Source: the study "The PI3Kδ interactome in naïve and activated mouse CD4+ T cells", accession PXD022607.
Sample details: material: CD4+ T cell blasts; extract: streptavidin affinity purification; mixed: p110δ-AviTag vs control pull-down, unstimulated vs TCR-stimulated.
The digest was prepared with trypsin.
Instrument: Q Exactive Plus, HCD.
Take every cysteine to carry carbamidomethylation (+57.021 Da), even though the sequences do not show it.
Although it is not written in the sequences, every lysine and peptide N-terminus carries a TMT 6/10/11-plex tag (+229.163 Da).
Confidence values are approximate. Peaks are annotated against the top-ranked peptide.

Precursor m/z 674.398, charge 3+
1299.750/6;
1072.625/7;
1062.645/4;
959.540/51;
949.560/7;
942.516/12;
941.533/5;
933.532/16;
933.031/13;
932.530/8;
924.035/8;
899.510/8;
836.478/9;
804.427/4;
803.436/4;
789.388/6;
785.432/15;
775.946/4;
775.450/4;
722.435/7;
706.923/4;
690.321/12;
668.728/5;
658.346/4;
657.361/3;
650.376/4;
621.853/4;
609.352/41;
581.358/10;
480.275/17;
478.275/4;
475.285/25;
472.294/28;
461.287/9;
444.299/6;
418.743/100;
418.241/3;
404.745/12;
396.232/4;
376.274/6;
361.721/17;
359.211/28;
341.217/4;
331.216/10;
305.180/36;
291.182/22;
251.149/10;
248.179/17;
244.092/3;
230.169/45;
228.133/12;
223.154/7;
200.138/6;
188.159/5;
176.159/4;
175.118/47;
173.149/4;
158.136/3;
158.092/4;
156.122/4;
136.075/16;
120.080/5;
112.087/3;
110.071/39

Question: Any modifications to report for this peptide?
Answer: Nope.

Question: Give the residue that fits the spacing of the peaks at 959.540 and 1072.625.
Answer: A gap of 113.085 fits leucine or isoleucine (L/I), residue mass 113.084.

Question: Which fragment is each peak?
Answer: 418.743 b5^2, 959.540 y6, 175.118 y1, 230.169 cleaved tag, 609.352 b3, 110.071 immonium H, 305.180 b3^2, 472.294 b2, 359.211 b1, 475.285 b6^2, 361.721 b4^2, 480.275 y6^2, 785.432 internal-PSKQD, 942.516 y6-NH3, 228.133 internal-IN, 581.358 a3, 251.149 internal-LH, 331.216 a1, 836.478 b5, 924.035 b12^2, 932.530 b6-NH3, 722.435 b4, 223.154 internal-LH-CO, 949.560 b6, 1072.625 y7, 200.138 internal-IN-CO, 444.299 a2, 1299.750 y9, 668.728 prec-NH3^3, 941.533 y6-H2O, 1062.645 b7, 706.923 y10^2, 650.376 y9^2, 158.092 y1-NH3, 341.217 internal-INL, 478.275 internal-LHIN, 112.087 immonium R-NH3, 244.092 internal-QD

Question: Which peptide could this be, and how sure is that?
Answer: ELHINLIPSKQDR (99%)

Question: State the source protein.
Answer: Heat shock protein HSP 90-alpha (Hsp90aa1, P07901), residues 75 to 87.